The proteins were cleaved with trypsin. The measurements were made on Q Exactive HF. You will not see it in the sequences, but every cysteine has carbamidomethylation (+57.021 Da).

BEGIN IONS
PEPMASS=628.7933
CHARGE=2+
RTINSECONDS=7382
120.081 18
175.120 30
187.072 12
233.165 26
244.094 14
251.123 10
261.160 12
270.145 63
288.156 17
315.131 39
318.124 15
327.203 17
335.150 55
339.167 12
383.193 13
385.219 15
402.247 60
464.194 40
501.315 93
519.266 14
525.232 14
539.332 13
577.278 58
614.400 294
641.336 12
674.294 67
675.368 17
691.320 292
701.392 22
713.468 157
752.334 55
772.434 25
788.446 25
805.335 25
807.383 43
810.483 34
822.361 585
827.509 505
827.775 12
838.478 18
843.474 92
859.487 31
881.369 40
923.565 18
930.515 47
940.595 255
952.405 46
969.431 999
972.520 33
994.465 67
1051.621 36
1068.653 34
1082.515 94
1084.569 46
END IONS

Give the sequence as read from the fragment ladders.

Precursor m/z 628.7933, charge 2+, neutral mass 1255.572 Da.

y series read C-terminus first; origin at water plus a proton (19.018):
y1 175.120: +156.102 = R
y2 335.150: +160.030 = C(+57.02)
y3 464.194: +129.044 = E
y4 577.278: +113.084 = L/I
y5 691.320: +114.042 = N
y6 822.361: +131.041 = M
y7 969.431: +147.070 = F
y8 1082.515: +113.084 = L/I
MH+ exceeds the last y ion by 174.06, corresponding to maybe S + S

So far the sequence reads (174.06 Da)LFMNLECR, with masses in place of the unread parts. Mass does not tell L from I, so L stands for either.

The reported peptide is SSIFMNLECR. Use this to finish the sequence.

SS accounts for the 174.06 gap (calc. 174.064).
Total: 1255.569 Da calculated, 1255.572 Da from the precursor.

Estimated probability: 99%
Ion assignments: y1 at 175.12 | y2 at 335.15 | y3 at 464.19 | y4 at 577.28 | y5 at 691.32 | y6 at 822.36 | y7 at 969.43 | y8 at 1082.52 | b3 at 288.16 | y2-NH3 at 318.12 | y5-NH3 at 674.29 | y6-NH3 at 805.34 | y7-NH3 at 952.41 | b3-H2O at 270.15 | int IF-CO at 233.17 | int IF at 261.16 | imm F at 120.08
Likely co-fragmented peptide: ADQLNVLVLNR/2 at m/z 627.86, with b2 at 187.07 | b3 at 315.13 | y3 at 402.25 | y4 at 501.32 | y5 at 614.40 | y6 at 713.47 | y7 at 827.51 | y8 at 940.60 | y9 at 1068.65